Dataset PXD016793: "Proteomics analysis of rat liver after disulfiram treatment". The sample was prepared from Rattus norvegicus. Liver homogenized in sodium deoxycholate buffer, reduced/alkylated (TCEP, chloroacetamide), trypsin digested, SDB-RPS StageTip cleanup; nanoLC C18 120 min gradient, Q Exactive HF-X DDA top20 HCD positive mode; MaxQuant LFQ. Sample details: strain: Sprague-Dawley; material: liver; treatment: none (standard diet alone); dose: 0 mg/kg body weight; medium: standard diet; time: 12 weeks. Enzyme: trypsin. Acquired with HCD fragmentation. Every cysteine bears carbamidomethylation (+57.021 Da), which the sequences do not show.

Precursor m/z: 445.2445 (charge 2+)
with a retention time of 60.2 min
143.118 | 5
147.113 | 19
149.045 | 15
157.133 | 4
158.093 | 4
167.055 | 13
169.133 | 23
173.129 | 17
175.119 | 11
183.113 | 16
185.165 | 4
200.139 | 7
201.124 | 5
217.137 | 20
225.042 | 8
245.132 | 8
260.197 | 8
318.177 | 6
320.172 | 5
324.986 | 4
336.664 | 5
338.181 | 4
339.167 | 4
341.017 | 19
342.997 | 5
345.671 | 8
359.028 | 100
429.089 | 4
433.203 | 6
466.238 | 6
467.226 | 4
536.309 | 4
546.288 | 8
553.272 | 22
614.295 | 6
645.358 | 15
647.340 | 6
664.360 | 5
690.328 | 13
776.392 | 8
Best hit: IMVLDNGK
Estimated confidence: 99%
Next best: -
Modifications: none
Calculated mass: 888.4739 Da
Precursor error: +0.6 ppm
Explained intensity: 20%
Backbone bonds with an ion: 6 of 7
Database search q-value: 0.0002
Precursor neutral mass: 888.474 Da
Order taken from the database: N6-G7
Explained peaks: 217.137 [a2]; 147.113 [y1]; 645.358 [y6]; 546.288 [y5]; 245.132 [b2]; 776.392 [y7]; 318.177 [y3]; 433.203 [y4]